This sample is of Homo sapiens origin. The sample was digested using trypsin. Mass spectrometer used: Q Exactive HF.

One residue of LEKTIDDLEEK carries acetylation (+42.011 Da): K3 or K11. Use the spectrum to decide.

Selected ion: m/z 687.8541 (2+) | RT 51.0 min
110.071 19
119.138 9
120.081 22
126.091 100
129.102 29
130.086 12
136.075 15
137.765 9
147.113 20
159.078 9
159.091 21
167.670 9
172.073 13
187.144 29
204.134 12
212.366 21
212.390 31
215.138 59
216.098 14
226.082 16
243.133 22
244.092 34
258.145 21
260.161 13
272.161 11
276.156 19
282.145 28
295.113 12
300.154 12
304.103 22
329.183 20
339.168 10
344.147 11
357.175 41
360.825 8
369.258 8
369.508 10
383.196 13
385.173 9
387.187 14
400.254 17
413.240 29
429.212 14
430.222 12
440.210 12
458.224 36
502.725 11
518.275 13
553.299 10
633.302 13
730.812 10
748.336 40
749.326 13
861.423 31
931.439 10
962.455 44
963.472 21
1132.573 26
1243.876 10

The site of modification is K3; the peptide is LEK[Acetyl]TIDDLEEK. On the basis of y6 at 748.336, y7 at 861.423 and y8 at 962.455, the site that fits is K3, not K11.

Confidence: 0.99
Peak labels:
ion	m/z
y1	147.113
y2	276.156
y4	518.275
y5	633.302
y6	748.336
y7	861.423
y8	962.455
y9	1132.573
b2	243.133
b3	413.240
b7^2	429.212
y1-H2O	129.102
y1-NH3	130.086
y2-H2O	258.145
y3-H2O	387.187
a2	215.138
internal IDD	344.147
immonium K(ac)-NH3	126.091